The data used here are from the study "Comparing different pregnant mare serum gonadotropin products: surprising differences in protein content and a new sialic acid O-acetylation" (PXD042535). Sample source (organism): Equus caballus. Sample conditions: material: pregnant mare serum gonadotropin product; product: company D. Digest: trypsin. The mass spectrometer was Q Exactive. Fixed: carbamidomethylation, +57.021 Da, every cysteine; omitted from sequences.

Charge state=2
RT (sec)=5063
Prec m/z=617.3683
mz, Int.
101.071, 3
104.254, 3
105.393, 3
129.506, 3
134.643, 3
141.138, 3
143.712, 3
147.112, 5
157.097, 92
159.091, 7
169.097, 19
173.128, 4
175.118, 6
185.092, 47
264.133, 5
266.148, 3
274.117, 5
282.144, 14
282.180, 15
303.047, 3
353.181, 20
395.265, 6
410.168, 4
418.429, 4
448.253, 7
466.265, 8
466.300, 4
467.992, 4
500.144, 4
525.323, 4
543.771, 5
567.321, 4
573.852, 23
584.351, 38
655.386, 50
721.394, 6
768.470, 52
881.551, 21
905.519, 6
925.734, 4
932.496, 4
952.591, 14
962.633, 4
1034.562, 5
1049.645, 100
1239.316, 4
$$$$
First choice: SPPALLAPLAQR, high, 99%
Chemical formula: C56H96N16O15
Calculated monoisotopic mass: 1232.7241 Da
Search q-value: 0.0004
From protein: Adhesion G-protein coupled receptor G2 (ADGRG2, A0A5F5PG86)
Position in protein: 415-426
Precursor neutral mass: 1232.722 Da
Residues the ladder does not order: P8-Q11
Interpreted peaks: 175.118 is y1, 584.351 is y5, 655.386 is y6, 768.470 is y7, 881.551 is y8, 952.591 is y9, 1049.645 is y10, 525.323 is y10²⁺, 573.852 is y11²⁺, 185.092 is b2, 282.144 is b3, 353.181 is b4, 466.265 is b5, 567.321 is y5-NH3, 264.133 is b3-H2O, 448.253 is b5-H2O, 157.097 is a2, 169.097 is int PA, 266.148 is int PPA, 282.180 is int PAL, 395.265 is int PALL, 466.300 is int PALLA, 101.071 is imm(Q)